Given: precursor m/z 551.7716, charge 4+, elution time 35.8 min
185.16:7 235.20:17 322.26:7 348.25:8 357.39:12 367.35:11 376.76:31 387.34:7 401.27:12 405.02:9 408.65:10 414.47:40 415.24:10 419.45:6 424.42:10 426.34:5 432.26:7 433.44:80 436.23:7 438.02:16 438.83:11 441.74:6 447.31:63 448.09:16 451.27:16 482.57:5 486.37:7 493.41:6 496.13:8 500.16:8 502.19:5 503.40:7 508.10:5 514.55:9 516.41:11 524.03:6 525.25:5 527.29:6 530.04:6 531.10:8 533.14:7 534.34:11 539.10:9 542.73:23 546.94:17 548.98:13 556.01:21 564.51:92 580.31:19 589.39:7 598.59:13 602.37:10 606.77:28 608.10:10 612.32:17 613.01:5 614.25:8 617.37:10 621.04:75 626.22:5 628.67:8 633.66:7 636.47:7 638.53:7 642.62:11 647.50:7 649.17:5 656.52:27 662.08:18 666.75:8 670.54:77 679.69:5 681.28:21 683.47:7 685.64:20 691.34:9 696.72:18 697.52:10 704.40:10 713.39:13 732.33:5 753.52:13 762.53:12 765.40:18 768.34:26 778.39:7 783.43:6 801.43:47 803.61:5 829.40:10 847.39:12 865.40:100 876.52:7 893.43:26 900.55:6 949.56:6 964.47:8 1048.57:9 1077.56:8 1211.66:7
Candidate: KYAGTKEDPHLVPSTEEM(+15.99)R - 0.99
Modified residues: oxidation on M18; Precursor mass error: -0.3 ppm; Matched intensity: 50%; Cleavages seen: 10 of 18; From protein: Cytochrome c oxidase subunit 5B, mitochondrial (COX5B, A0ABM5G0W0); Stretches of unproven order: K1-D8, M18-R19
Annotated peaks:
m/z 322.26: y2
m/z 376.76: b10^3
m/z 414.47: b11^3
m/z 433.44: y7^2
m/z 447.31: b8^2 or b12^3
m/z 451.27: y3
m/z 564.51: b10^2
m/z 580.31: y4
m/z 608.10: y10^2
m/z 621.04: b11^2
m/z 628.67: b17^3
m/z 656.52: y11^2
m/z 670.54: b12^2
m/z 681.28: y5
m/z 753.52: b14-H2O^2
m/z 762.53: b14^2
m/z 768.34: y6
m/z 847.39: y7-H2O
m/z 865.40: y7
m/z 876.52: b8-NH3
m/z 893.43: b8
m/z 964.47: y8
m/z 1077.56: y9

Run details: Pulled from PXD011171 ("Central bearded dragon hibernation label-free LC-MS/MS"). The biological material was derived from Pogona vitticeps. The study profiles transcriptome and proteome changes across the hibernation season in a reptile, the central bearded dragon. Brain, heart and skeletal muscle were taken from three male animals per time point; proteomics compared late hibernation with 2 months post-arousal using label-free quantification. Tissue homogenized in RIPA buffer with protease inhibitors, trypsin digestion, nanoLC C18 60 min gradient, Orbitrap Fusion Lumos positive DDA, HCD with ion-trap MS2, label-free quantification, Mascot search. Proteolytic enzyme: trypsin. Source instrument: Orbitrap Fusion Lumos. Fragment masses are of low resolution, good to about 0.5 m/z.